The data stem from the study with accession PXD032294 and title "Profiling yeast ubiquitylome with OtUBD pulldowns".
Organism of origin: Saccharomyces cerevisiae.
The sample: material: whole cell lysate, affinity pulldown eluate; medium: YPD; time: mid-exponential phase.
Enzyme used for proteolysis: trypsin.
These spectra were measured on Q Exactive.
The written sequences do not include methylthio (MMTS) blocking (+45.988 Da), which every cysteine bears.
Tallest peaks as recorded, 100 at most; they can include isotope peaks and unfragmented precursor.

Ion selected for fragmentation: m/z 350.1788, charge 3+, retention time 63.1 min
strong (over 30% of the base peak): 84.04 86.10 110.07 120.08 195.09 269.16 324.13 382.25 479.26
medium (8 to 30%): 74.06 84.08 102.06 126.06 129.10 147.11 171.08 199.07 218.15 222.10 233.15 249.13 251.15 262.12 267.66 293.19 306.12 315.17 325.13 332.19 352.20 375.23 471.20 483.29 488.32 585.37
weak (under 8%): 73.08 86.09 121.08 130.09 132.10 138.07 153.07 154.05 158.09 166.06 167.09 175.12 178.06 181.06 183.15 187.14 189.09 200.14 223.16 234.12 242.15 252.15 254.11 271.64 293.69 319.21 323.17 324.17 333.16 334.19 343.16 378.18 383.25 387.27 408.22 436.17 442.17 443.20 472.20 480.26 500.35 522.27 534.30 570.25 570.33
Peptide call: GHEFVFNAK, probability 99%
Modifications: none | Theoretical neutral mass: 1047.5138 Da | Matched intensity: 56% | Cleavages seen: 7 of 8 | From protein: Lanosterol 14-alpha demethylase CYP51 (ERG11, P10614) | Measured neutral mass: 1047.515 Da
What each peak is: {"120.08": "immonium F", "324.13": "b3", "479.26": "y4", "195.09": "b2", "84.04": "immonium E-H2O", "110.07": "immonium H", "471.20": "b4", "218.15": "y2", "332.19": "y3", "147.11": "y1", "74.06": "y1^2", "129.10": "y1-H2O", "84.08": "immonium K-NH3", "262.12": "int(FN)", "102.06": "immonium E", "325.13": "b3 iso1", "315.17": "y3-NH3", "306.12": "b3-H2O", "167.09": "a2", "472.20": "b4 iso1", "443.20": "a4", "480.26": "y4 iso1", "130.09": "y1-NH3", "234.12": "int(FN-CO)", "121.08": "immonium F iso1", "333.16": "int(FNA)", "200.14": "y2-H2O"}